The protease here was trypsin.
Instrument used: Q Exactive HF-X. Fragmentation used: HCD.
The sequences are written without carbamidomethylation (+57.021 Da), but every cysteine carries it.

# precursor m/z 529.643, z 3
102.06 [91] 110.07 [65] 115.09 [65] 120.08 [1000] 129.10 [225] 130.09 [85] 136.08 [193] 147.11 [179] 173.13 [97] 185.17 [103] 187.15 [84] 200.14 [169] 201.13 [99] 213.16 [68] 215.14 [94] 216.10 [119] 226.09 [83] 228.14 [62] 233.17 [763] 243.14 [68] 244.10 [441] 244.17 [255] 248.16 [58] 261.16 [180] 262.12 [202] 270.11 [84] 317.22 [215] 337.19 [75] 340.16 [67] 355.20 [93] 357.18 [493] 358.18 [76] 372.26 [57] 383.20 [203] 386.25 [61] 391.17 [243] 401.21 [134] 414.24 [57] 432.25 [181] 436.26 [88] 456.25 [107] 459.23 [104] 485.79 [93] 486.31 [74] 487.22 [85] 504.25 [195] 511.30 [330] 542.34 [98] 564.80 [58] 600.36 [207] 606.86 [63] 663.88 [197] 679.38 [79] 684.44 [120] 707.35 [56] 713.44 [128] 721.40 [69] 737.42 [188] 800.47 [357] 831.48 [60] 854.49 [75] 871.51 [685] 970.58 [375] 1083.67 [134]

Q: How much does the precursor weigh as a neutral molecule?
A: By the relation M = (m/z − 1.00728) × 3, M is 1585.907 Da.

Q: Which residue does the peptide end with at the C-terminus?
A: Residue: lysine (K).

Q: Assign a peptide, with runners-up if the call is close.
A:
1. IFNELVASLNNKPK | 99%

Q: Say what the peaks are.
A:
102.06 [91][imm. E] 110.07 [65][unassigned] 115.09 [65][unassigned] 120.08 [1000][imm. F] 129.10 [225][y1-H2O] 130.09 [85][y1-NH3] 136.08 [193][unassigned] 147.11 [179][y1] 173.13 [97][internal SL-CO] 185.17 [103][internal LV-CO] 187.15 [84][unassigned] 200.14 [169][internal LN-CO] 201.13 [99][internal SL] 213.16 [68][internal LV] 215.14 [94][internal EL-CO] 216.10 [119][internal NE-CO] 226.09 [83][internal NE-H2O] 228.14 [62][internal LN] 233.17 [763][a2] 243.14 [68][internal EL] 244.10 [441][internal NE] 244.17 [255][y2] 248.16 [58][unassigned] 261.16 [180][b2] 262.12 [202][internal FN] 270.11 [84][unassigned] 317.22 [215][unassigned] 337.19 [75][unassigned] 340.16 [67][unassigned] 355.20 [93][unassigned] 357.18 [493][internal NEL] 358.18 [76][b3-NH3] 372.26 [57][y3] 383.20 [203][unassigned] 386.25 [61][unassigned] 391.17 [243][internal FNE] 401.21 [134][unassigned] 414.24 [57][unassigned] 432.25 [181][unassigned] 436.26 [88][y8++] 456.25 [107][internal NELV] 459.23 [104][unassigned] 485.79 [93][y9++] 486.31 [74][y4] 487.22 [85][b4-NH3] 504.25 [195][b4] 511.30 [330][unassigned] 542.34 [98][y10++] 564.80 [58][unassigned] 600.36 [207][y5] 606.86 [63][y11++] 663.88 [197][y12++] 679.38 [79][unassigned] 684.44 [120][unassigned] 707.35 [56][unassigned] 713.44 [128][y6] 721.40 [69][unassigned] 737.42 [188][y13++] 800.47 [357][y7] 831.48 [60][unassigned] 854.49 [75][y8-NH3] 871.51 [685][y8] 970.58 [375][y9] 1083.67 [134][y10]